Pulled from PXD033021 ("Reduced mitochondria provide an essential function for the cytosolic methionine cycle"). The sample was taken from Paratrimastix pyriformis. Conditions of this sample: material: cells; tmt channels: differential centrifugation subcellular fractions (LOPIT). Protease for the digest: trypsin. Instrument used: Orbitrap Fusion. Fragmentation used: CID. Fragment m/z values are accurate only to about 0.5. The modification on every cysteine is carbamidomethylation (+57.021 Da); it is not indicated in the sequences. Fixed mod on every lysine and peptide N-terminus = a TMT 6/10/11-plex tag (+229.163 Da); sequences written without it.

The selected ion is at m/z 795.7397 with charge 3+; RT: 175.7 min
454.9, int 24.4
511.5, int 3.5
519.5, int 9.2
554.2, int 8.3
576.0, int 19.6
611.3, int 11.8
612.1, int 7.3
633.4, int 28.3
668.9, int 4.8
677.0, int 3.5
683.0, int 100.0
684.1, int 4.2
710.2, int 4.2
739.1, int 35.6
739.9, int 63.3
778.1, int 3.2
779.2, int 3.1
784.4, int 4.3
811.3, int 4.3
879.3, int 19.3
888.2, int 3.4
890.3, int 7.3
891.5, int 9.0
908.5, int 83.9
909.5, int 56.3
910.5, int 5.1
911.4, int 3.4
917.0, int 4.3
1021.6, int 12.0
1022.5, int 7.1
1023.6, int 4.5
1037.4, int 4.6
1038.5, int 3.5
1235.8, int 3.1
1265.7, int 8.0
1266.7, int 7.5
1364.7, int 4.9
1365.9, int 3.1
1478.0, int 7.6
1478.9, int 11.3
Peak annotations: [(554.2, "y4"), (611.3, "y5"), (811.3, "y7"), (908.5, "y8"), (454.9, "y8++"), (1021.6, "y9"), (511.5, "y9++"), (1235.8, "y11"), (890.3, "b5"), (1037.4, "b6"), (519.5, "b6++"), (576.0, "b7++"), (1265.7, "b8"), (633.4, "b8++"), (1364.7, "b9"), (683.0, "b9++"), (739.1, "b10++"), (888.2, "b13++"), (891.5, "y8-NH3"), (879.3, "b13-H2O++"), (909.5, "y8 13C"), (1022.5, "y9 13C"), (1038.5, "b6 13C"), (1266.7, "b8 13C")]
Peptide call: WETDEFLDVIPTVGFTMR
P(correct): 99%
PTMs: only the fixed ones | Chemical formula: C107[13C]4H166N23[15N]O32S | Precursor error: +2.0 ppm | Intensity explained: 78% | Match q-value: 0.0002 | Neutral mass: 2384.197 Da | Residues whose order the peaks leave open: W1-E5, T12-V13, F15-R18